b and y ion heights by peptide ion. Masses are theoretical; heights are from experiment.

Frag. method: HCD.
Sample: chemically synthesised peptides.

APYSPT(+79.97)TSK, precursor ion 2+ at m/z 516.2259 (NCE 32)
(147.113, 18) = y1+,(169.097, 100) = b2+,(234.145, 8) = y2+,(307.133, 4) = y5++,(332.160, 22) = b3+,
(335.193, 24) = y3+,(419.193, 20) = b4+,(480.707, 74) = y8++,(613.259, 26) = y5+,(700.291, 66) = y6+,
(863.355, 69) = y7+,(960.407, 12) = y8+

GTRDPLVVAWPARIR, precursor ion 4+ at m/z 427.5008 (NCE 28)
(175.119, 5) = y1+,(215.606, 2) = b4++,(264.132, 6) = b5++,(315.178, 1) = b3+,(320.674, 7) = b6++,
(323.531, 2) = y8+++,(370.208, 3) = b7++,(399.740, 19) = y6++,(430.204, 7) = b4+,(435.259, 57) = y7++,
(484.793, 100) = y8++,(527.257, 8) = b5+,(534.327, 68) = y9++,(590.869, 2) = y10++,(612.394, 5) = y5+,
(640.341, 27) = b6+,(739.410, 9) = b7+

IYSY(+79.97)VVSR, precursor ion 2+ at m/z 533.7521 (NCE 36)
(175.119, 12) = y1+,(262.151, 15) = y2+,(277.155, 6) = b2+,(361.219, 10) = y3+,(395.678, 3) = y6++,
(460.288, 12) = y4+,(477.210, 3) = y7++,(703.317, 16) = y5+,(790.349, 100) = y6+,(953.413, 34) = y7+

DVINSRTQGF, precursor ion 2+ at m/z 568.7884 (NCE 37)
(166.086, 17) = y1+,(215.103, 37) = b2+,(223.108, 9) = y2+,(328.187, 3) = b3+,(351.166, 2) = y3+,
(452.214, 2) = y4+,(608.315, 7) = y5+,(685.363, 3) = b6+,(695.347, 34) = y6+,(786.410, 2) = b7+,
(809.390, 100) = y7+,(914.469, 3) = b8+,(922.474, 56) = y8+,(971.490, 2) = b9+

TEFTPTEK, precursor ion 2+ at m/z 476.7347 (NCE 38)
(147.113, 12) = y1+,(231.098, 42) = b2+,(237.632, 2) = y4++,(276.155, 21) = y2+,(377.203, 20) = y3+,
(378.166, 2) = b3+,(474.256, 100) = y4+,(575.304, 18) = y5+,(722.372, 17) = y6+,(851.415, 3) = y7+

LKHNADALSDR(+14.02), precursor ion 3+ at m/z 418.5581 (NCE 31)
(189.135, 28) = y1+,(196.100, 1) = y3++,(242.186, 2) = b2+,(247.148, 2) = b4++,(252.642, 2) = y4++,
(282.666, 3) = b5++,(304.162, 8) = y2+,(340.180, 16) = b6++,(375.698, 9) = b7++,(379.245, 2) = b3+,
(391.194, 100) = y3+,(493.288, 3) = b4+,(504.278, 35) = y4+,(506.744, 8) = y9++,(564.325, 7) = b5+,
(570.791, 5) = y10++,(575.315, 26) = y5+,(679.352, 5) = b6+,(690.342, 10) = y6+,(750.389, 11) = b7+,
(761.379, 4) = y7+,(875.422, 6) = y8+

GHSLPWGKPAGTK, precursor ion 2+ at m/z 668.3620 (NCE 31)
(147.113, 8) = y1+,(195.088, 57) = b2+,(248.160, 1) = y2+,(282.120, 52) = b3+,(305.182, 3) = y3+,
(395.204, 18) = b4+,(471.264, 7) = y9++,(473.272, 44) = y5+,(492.257, 1) = b5+,(527.806, 1) = y10++,
(571.322, 1) = y11++,(601.367, 3) = y6+,(639.851, 2) = y12++,(658.388, 15) = y7+,(678.336, 1) = b6+,
(735.357, 2) = b7+,(844.468, 8) = y8+,(863.452, 3) = b8+,(941.520, 100) = y9+,(1054.604, 16) = y10+,
(1141.636, 23) = y11+

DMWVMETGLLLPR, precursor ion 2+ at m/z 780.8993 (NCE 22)
(175.119, 3) = y1+,(247.075, 8) = b2+,(272.172, 95) = y2+,(385.256, 66) = y3+,(433.154, 73) = b3+,
(498.340, 21) = y4+,(515.292, 2) = y9++,(532.222, 57) = b4+,(611.424, 10) = y5+,(657.866, 30) = y11++,
(663.263, 16) = b5+,(668.445, 36) = y6+,(723.386, 1) = y12++,(769.493, 34) = y7+,(792.305, 14) = b6+,
(893.353, 13) = b7+,(898.536, 45) = y8+,(950.375, 7) = b8+,(1029.576, 100) = y9+,(1063.459, 22) = b9+,
(1128.645, 46) = y10+,(1176.543, 30) = b10+,(1289.627, 16) = b11+,(1314.724, 5) = y11+

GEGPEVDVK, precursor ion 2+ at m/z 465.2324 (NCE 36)
(147.113, 52) = y1+,(187.071, 60) = b2+,(244.093, 3) = b3+,(246.181, 100) = y2+,(343.690, 24) = y6++,
(361.208, 30) = y3+,(372.200, 2) = y7++,(460.277, 30) = y4+,(589.319, 32) = y5+,(686.372, 15) = y6+,
(743.393, 47) = y7+

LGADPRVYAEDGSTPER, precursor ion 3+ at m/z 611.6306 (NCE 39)
(171.113, 20) = b2+,(175.119, 39) = y1+,(242.150, 5) = b3+,(357.177, 5) = b4+,(401.214, 18) = y3+,
(502.262, 5) = y4+,(589.294, 7) = y5+,(594.288, 2) = b11++,(610.331, 3) = b6+,(646.315, 37) = y6+,
(690.331, 2) = y12++,(716.839, 7) = b14++,(738.857, 100) = y13++,(761.342, 14) = y7+,(860.400, 7) = y16++,
(890.385, 5) = y8+,(943.500, 2) = b9+,(961.422, 5) = y9+,(1124.485, 5) = y10+,(1223.554, 5) = y11+

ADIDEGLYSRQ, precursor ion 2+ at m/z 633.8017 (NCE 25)
(147.076, 8) = y1+,(187.071, 14) = b2+,(300.155, 14) = b3+,(303.178, 9) = y2+,(390.210, 34) = y3+,
(415.182, 26) = b4+,(540.770, 16) = y9++,(544.225, 16) = b5+,(553.273, 76) = y4+,(560.767, 3) = b10++,
(598.283, 1) = y10++,(601.246, 13) = b6+,(666.357, 21) = y5+,(714.330, 15) = b7+,(723.378, 100) = y6+,
(852.421, 52) = y7+,(877.394, 4) = b8+,(964.426, 2) = b9+,(967.448, 94) = y8+,(1080.532, 12) = y9+,
(1120.527, 10) = b10+,(1195.559, 2) = y10+

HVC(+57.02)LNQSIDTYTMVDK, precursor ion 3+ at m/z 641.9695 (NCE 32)
(147.113, 23) = y1+,(237.135, 29) = b2+,(255.628, 5) = b4++,(262.140, 35) = y2+,(312.650, 31) = b5++,
(361.208, 28) = y3+,(376.679, 41) = b6++,(378.683, 2) = y6++,(397.165, 54) = b3+,(420.195, 21) = b7++,
(492.249, 27) = y4+,(510.249, 43) = b4+,(534.251, 3) = b9++,(584.774, 4) = b10++,(593.296, 43) = y5+,
(624.292, 60) = b5+,(707.830, 2) = y12++,(752.351, 33) = b6+,(756.360, 33) = y6+,(764.372, 2) = y13++,
(839.383, 35) = b7+,(857.407, 32) = y7+,(952.467, 4) = b8+,(972.434, 100) = y8+,(1067.494, 10) = b9+,
(1085.518, 21) = y9+,(1172.550, 12) = y10+

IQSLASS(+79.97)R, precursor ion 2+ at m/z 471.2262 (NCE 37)
(175.119, 40) = y1+,(242.150, 100) = b2+,(329.182, 34) = b3+,(429.149, 7) = y3+,(500.186, 20) = y4+,
(613.271, 10) = y5+,(700.303, 24) = y6+

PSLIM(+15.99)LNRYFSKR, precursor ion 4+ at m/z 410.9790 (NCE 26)
(175.119, 16) = y1+,(185.092, 13) = b2+,(195.627, 2) = y3++,(298.176, 22) = b3+,(303.214, 5) = y2+,
(361.873, 4) = y8+++,(390.246, 27) = y3+,(410.885, 9) = y9+++,(428.743, 11) = y6++,(448.580, 31) = y10+++,
(471.266, 11) = b8++,(485.764, 67) = y7++,(486.275, 45) = y11+++,(515.285, 33) = y12+++,(537.314, 7) = y4+,
(542.307, 100) = y8++,(552.797, 5) = b9++,(558.296, 7) = b5+,(615.824, 67) = y9++,(672.366, 62) = y10++,
(700.378, 4) = y5+